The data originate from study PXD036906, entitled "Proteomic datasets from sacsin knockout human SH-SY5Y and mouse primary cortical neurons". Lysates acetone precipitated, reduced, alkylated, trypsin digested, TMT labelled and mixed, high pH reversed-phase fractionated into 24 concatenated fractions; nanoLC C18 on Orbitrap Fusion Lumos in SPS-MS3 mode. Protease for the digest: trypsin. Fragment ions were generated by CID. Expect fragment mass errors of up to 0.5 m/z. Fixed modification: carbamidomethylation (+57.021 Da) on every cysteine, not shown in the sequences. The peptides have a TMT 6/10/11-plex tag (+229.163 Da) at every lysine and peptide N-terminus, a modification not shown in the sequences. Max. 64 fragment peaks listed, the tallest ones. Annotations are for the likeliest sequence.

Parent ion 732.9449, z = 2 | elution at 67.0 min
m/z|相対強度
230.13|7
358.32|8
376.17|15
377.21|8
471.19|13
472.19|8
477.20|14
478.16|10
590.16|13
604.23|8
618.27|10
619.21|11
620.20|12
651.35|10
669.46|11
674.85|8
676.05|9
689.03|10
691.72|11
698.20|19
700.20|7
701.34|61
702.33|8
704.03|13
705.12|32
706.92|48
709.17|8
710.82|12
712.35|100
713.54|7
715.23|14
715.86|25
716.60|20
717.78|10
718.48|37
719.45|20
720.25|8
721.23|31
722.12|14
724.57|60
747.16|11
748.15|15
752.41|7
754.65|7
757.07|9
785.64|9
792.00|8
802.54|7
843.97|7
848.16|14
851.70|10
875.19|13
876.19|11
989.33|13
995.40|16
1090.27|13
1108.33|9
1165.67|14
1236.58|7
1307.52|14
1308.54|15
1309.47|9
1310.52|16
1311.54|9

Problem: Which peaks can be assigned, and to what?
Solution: 376.17 -> y1, 477.20 -> y2, 590.16 -> y3, 718.48 -> y4, 471.19 -> b3, 618.27 -> b4, 747.16 -> b5, 700.20 -> y4-H2O, 701.34 -> y4-NH3, 702.33 -> y4-NH3 iso1, 719.45 -> y4 iso1

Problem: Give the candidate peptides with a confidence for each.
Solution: AGLFEQITK (confidence 0.99)

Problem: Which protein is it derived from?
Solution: Neuropilin and tolloid-like protein 2 (Neto2, Q8BNJ6), residues 337 to 345.